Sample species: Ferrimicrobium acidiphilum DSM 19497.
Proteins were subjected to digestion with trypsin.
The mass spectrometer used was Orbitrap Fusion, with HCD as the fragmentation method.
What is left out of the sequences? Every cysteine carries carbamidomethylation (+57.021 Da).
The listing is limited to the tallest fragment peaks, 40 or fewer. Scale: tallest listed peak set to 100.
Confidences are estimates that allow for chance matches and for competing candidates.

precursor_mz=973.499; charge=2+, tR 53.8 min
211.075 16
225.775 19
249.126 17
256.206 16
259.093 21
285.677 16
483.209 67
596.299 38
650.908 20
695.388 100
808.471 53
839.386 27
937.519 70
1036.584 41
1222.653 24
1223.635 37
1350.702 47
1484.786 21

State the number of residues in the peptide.
Length: 16 residues.

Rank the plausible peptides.
[-17.0265]-QIEEIQDAVELPFLYR
Estimated confidence: 99%

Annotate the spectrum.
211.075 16 unassigned
225.775 19 unassigned
249.126 17 unassigned
256.206 16 unassigned
259.093 21 internal EE
285.677 16 unassigned
483.209 67 b4
596.299 38 b5
650.908 20 unassigned
695.388 100 y5
808.471 53 y6
839.386 27 b7
937.519 70 y7
1036.584 41 y8
1222.653 24 y10
1223.635 37 unassigned
1350.702 47 y11
1484.786 21 unassigned

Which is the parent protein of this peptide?
AAA ATPase forming ring-shaped complexes (mpa, A0A0D8FXC0), residues 235 to 250.

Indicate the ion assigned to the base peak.
At m/z 695.388: y5, corresponding to the last 5 residues (PFLYR), charge 1+.

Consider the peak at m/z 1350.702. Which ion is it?
Identity of m/z 1350.702: y11 - the last 11 residues (QDAVELPFLYR), charge 1+.

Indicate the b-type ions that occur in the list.
b4, b5 and b7.